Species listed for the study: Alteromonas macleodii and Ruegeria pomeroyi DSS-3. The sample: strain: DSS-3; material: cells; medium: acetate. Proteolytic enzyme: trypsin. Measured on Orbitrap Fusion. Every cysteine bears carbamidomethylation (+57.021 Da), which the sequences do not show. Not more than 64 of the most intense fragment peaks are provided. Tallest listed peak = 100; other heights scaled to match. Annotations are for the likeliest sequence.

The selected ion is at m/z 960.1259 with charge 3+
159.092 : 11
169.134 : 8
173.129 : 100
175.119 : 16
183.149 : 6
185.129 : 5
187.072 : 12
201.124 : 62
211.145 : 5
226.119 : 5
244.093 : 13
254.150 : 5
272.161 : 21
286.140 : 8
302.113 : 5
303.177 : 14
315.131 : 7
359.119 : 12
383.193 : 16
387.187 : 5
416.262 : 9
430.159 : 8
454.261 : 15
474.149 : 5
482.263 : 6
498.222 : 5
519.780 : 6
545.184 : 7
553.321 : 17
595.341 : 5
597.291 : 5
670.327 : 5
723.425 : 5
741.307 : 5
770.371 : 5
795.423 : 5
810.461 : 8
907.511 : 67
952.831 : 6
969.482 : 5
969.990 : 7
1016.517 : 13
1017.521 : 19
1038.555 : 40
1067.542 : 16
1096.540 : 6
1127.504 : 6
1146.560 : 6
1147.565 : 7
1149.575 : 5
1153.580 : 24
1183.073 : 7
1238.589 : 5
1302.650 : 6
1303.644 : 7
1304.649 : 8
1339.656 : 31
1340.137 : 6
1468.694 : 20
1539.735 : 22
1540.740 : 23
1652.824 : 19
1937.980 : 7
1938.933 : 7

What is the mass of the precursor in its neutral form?
M = (m/z − 1.00728) × 3 = 2877.356 Da.

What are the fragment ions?
175.119 y1 +R, 303.177 y2 +Q, 416.262 y3 +I, 553.321 y4 +H, 723.425 y6 +GI, 810.461 y7 +S, 907.511 y8 +P, 454.261 y8 2+, 1038.555 y9 +M, 519.780 y9 2+, 1153.580 y10 +D, 670.327 y11 2+ +W, 1468.694 y12 +E, 770.371 y13 2+ +A, 1652.824 y14 +L, 969.482 y17 2+ +GEV, 1067.542 y19 2+ +PV, 201.124 b2 +TV, 272.161 b3 +A, 387.187 b4 +D, 1539.735 b15, 254.150 b3-H2O, 498.222 b5-NH3, 173.129 a2, 185.129 int(LA), 187.072 int(AD), 244.093 int(DQ), 286.140 int(VAD), 302.113 int(WD), 315.131 int(ADQ), 359.119 int(DQD), 383.193 int(PVGE), 430.159 int(ADQD), 474.149 int(DQDD), 482.263 int(PVGEV), 159.092 Imm-W, 969.990 y17 2+ isotope, 1540.740 b15 isotope

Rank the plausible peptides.
TVADQDDPVGEVLAEWDMPSGIHIQR
Estimated confidence: 0.99

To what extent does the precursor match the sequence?
Taking 960.1274 as the calculated m/z, the error equals -1.5 ppm.

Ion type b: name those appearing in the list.
b2, b3, b4 and b15.